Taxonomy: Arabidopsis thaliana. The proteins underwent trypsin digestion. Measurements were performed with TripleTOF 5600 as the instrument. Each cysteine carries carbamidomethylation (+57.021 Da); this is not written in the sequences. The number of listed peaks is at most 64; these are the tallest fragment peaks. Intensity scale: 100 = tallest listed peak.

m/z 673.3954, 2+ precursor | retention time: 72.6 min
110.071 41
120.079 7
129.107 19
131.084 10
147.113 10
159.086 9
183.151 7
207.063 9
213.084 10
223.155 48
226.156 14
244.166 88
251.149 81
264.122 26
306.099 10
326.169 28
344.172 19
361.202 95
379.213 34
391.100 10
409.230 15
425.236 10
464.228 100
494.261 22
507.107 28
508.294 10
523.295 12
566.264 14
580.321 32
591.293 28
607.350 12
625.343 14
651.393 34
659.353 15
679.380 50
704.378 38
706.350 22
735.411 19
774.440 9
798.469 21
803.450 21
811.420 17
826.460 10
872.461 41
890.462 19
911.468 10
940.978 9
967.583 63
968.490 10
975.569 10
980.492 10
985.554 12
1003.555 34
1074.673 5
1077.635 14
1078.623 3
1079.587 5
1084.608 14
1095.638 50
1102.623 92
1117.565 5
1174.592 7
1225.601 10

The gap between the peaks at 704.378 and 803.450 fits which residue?
The gap equals 99.072 and corresponds to valine (V), which has a residue mass of 99.068.

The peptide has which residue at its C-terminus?
Lysine, written K.

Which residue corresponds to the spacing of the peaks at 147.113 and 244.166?
Between the peaks lies a gap of 97.053, matching proline (P), for which the residue mass is 97.053.

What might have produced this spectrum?
#1 HLQPDLVSLVPK | high

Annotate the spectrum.
147.113 = y1 | 244.166 = y2 | 967.583 = y9 | 1095.638 = y10 | 251.149 = b2 | 379.213 = b3 | 591.293 = b5 | 704.378 = b6 | 803.450 = b7 | 890.462 = b8 | 1003.555 = b9 | 1102.623 = b10 | 226.156 = y2-H2O | 1077.635 = y10-H2O | 1078.623 = y10-NH3 | 361.202 = b3-H2O | 344.172 = b6-NH3 2+ | 872.461 = b8-H2O | 985.554 = b9-H2O | 1084.608 = b10-H2O | 223.155 = a2 | 326.169 = int(PDL) | 425.236 = int(PDLV) | 110.071 = H immonium

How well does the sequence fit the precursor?
Calculated m/z: 673.3955; error: -0.2 ppm.